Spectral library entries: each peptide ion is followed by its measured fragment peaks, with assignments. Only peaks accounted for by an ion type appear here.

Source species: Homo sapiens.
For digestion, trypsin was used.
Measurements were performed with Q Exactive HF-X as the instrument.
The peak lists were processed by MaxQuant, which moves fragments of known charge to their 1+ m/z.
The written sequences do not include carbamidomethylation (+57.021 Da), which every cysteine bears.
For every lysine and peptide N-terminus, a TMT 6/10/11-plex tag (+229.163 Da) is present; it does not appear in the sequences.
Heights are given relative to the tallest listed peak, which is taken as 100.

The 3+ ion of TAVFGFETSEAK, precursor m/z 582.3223
102.055	13 (imm(E))
120.081	100 (imm(F))
161.092	3 (int TS-CO)
171.076	6 (int TS-H2O)
177.102	7 (int FG-CO)
189.087	6 (int TS)
199.071	3 (int SE-H2O)
205.097	4 (int FG)
217.082	4 (int SE)
230.170	51 (tag ion)
249.123	2 (int FE-CO)
277.118	6 (int FE)
331.218	8 (b1)
374.261	3 (a2)
376.276	51 (y1)
402.255	19 (b2)
447.313	53 (y2)
473.328	6 (a3)
501.323	43 (b3)
558.344	9 (y3-H2O)
576.355	21 (y3)
620.397	2 (a4)
645.376	2 (y4-H2O)
648.392	26 (b4)
663.388	17 (y4)
705.413	73 (b5)
764.436	11 (y5)
824.486	5 (a6)
852.482	8 (b6)
981.522	6 (b7)
Reliability: 99%